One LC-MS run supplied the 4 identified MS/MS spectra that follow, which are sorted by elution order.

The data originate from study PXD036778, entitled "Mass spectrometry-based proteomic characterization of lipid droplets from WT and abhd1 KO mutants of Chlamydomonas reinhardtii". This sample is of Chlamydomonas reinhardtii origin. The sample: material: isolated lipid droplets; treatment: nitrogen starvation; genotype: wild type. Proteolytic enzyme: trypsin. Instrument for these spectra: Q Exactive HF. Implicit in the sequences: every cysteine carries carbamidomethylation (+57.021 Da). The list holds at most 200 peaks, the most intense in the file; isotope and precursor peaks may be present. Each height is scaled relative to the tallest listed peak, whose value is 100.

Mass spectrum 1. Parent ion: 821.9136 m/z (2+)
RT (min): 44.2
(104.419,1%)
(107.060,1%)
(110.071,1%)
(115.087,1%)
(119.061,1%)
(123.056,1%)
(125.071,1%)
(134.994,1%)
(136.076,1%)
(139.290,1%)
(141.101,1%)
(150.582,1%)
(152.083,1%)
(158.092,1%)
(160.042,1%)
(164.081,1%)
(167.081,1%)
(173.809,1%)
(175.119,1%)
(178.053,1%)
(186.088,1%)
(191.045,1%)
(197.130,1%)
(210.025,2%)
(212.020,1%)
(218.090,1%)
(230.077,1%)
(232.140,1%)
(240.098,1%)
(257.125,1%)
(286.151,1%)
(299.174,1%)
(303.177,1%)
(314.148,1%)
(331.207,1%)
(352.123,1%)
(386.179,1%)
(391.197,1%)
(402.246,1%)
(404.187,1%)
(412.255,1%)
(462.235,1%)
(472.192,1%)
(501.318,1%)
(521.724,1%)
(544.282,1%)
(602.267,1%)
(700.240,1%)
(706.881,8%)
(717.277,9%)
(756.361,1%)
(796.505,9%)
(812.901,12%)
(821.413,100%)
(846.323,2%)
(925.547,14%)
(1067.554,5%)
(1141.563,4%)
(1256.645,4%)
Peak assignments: 175.12: y1 +R, 232.14: y2 +G, 303.18: y3 +A, 402.25: y4 +V, 501.32: y5 +V, 796.51: y8 +PVV, 925.55: y9 +E, 1256.65: y12 +DTD, 706.88: y13^2 +R, 230.08: b2 +ND, 386.18: b3 +R, 717.28: b6 +DTD, 846.32: b7 +E, 472.19: b8^2 +P, 521.72: b9^2 +V, 158.09: y1-NH3, 286.15: y3-NH3, 812.90: precursor-NH3^2, 821.41: precursor^2, 197.13: internal-PV
Possible peptides: {"NDRDTDEPVVVVAGR at M+1": "99%"}
Modifications: none | Theoretical neutral mass: 1640.8118 Da | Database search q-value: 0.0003

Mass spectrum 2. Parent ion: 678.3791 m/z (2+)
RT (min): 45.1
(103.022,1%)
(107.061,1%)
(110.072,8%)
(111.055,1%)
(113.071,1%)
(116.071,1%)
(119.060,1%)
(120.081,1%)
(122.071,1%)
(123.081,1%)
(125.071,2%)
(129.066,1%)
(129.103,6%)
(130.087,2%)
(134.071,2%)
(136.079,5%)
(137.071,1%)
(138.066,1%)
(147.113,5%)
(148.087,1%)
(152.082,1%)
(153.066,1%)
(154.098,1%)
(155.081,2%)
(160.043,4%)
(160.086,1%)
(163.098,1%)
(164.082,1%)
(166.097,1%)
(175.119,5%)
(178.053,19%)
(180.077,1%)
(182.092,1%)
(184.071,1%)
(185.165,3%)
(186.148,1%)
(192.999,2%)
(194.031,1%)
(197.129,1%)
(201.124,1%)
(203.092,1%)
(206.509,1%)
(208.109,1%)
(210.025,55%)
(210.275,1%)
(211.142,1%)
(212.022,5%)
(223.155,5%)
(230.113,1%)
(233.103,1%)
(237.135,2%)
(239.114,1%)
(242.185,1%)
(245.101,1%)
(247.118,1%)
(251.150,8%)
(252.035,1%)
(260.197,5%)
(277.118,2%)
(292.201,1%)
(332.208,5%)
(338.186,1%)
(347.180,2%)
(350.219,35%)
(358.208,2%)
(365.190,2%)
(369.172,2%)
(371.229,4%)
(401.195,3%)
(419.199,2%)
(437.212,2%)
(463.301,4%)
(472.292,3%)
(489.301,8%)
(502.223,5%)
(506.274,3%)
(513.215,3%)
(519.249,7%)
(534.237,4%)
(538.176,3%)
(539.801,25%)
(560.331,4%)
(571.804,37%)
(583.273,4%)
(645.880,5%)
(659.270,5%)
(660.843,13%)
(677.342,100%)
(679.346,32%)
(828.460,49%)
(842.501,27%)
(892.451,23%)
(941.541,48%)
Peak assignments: 147.11: y1 +K, 260.20: y2 +L, 489.30: y4 +TQ, 560.33: y5 +A, 892.45: y8 +NM[Oxidation]A, 571.80: y10^2 +HL, 350.22: b3 +LVH, 463.30: b4 +L, 129.10: y1-H2O, 130.09: y1-NH3, 242.19: y2-H2O, 371.23: y3-NH3, 828.46: y8-CH4SO, 941.54: y9-CH4SO, 539.80: y10-CH4SO^2, 332.21: b3-H2O, 185.17: a2, 645.88: precursor-CH4SO^2, 365.19: internal-HLN, 110.07: immonium H
Possible peptides: {"LVHLNM[Oxidation]AATQLK at M+1": "99%"}
Modifications: oxidation on M6 | Theoretical neutral mass: 1353.7439 Da | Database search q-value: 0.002

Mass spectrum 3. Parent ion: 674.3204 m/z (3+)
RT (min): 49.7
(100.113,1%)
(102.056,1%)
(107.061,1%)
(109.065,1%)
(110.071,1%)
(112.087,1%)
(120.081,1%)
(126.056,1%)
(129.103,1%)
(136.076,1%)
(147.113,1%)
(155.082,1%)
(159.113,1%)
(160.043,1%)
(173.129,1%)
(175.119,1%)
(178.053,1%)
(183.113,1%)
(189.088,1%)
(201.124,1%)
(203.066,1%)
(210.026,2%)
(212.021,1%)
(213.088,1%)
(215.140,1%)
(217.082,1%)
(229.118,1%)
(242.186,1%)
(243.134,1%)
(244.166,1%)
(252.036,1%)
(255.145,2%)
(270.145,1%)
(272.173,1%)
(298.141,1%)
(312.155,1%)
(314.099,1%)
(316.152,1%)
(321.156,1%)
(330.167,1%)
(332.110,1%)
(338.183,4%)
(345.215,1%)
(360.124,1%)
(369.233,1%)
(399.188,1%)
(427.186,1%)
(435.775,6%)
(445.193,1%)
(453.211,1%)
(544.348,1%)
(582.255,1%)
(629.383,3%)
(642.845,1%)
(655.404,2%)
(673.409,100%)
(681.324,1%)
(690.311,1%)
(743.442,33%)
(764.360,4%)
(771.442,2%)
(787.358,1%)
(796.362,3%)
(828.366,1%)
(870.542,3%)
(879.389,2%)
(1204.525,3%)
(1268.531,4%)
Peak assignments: 147.11: y1 +K, 244.17: y2 +P, 345.22: y3 +T, 544.35: y5 +AK, 796.36: y14^2, 243.13: b2 +LE, 330.17: b3 +S, 129.10: y1-H2O, 681.32: y12-H2O^2, 764.36: y14-CH4SO^2, 787.36: y14-H2O^2, 312.16: b3-H2O, 215.14: a2, 102.06: immonium E
Possible peptides: {"LESVPDM[Oxidation]NCDALDAKTPK at M+1": "90%"}
Modifications: oxidation on M7 | Theoretical neutral mass: 2018.9289 Da | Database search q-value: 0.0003

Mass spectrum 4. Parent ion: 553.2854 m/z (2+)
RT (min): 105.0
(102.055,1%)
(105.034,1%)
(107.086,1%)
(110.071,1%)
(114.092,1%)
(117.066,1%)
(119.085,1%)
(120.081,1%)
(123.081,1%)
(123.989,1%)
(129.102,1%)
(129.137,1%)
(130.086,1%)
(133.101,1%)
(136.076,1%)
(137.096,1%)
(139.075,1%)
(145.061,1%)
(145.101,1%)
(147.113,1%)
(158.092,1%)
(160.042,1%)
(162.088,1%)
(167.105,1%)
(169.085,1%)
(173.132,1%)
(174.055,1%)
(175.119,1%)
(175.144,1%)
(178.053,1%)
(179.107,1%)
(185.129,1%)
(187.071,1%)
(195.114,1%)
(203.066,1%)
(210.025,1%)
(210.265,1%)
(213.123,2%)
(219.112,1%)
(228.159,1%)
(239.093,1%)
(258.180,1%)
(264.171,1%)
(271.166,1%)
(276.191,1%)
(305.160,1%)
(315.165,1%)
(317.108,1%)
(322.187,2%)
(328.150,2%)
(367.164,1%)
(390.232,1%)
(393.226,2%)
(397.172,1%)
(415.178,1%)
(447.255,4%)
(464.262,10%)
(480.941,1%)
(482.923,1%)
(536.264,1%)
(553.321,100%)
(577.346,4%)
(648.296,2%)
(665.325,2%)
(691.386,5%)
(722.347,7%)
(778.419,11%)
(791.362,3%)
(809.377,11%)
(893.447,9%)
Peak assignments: 175.12: y1 +R, 322.19: y2 +F, 393.23: y3 +A, 464.26: y4 +A, 577.35: y5 +I, 691.39: y6 +N, 778.42: y7 +S, 893.45: y8 +D, 213.12: b2 +[Formyl]-LA, 328.15: b3 +D, 415.18: b4 +S, 158.09: y1-NH3, 305.16: y2-NH3, 195.11: b2-H2O, 397.17: b4-H2O, 114.09: a1, 185.13: a2, 187.07: internal-AD, 203.07: internal-DS, 219.11: internal-AF, 315.17: internal-SNI, 317.11: internal-DSN, 120.08: immonium F
Possible peptides: {"[Formyl]-LADSNIAAFR": "90%"}
Modifications: formylation on the N-terminus | Theoretical neutral mass: 1104.5564 Da | Error: -0.1 ppm | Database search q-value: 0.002